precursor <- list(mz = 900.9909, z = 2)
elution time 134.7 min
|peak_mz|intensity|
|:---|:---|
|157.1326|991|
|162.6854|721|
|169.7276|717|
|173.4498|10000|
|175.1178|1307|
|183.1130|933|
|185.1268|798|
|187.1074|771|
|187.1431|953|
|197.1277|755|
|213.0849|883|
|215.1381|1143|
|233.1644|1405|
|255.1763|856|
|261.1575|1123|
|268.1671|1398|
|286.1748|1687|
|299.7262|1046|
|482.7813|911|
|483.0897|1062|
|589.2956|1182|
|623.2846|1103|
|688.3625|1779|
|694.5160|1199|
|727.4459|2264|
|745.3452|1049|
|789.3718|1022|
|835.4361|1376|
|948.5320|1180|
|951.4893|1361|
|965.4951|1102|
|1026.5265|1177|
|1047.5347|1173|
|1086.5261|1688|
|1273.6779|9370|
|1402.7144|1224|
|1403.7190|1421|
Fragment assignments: y1 at 175.1178, y5 at 589.2956, y6 at 688.3625, y7 at 835.4361, y8 at 948.5320, y11 at 1273.6779, y12 at 1402.7144, b2 at 185.1268, b3 at 286.1748, b3-H2O at 268.1671, a2 at 157.1326, y12 isotope at 1403.7190
Candidates:
#1 ALTLEPDILFVSEPTR: 0.99
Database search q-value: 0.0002; Order not shown by the fragments: A1-L2, P6-I8, S12-T15

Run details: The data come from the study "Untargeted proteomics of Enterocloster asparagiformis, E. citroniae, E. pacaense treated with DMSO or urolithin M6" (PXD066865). Anaerobic cultures treated 4 h with 50 µM urolithin M6 or DMSO; cells pelleted, PBS-washed, sonicated in Tris/NaCl lysis buffer with protease inhibitors; soluble proteins analysed by untargeted LC-MS/MS on an Orbitrap Fusion. The peptides result from digestion with trypsin. Instrument | Orbitrap Fusion.